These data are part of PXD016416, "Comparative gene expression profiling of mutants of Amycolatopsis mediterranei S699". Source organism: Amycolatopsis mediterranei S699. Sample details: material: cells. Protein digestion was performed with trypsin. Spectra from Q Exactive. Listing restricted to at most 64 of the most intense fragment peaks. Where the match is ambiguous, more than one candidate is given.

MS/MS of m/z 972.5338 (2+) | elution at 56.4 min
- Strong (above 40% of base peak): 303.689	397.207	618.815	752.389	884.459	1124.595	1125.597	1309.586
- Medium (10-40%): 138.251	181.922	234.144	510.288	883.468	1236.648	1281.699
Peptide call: GNRVPLDVNVGDVVIYSK
Estimated confidence: possible
Neutral mass: 1943.053 Da
Peaks accounted for: y3 397.21, b12^2 618.82, b12 1236.65, y2 234.14, y4 510.29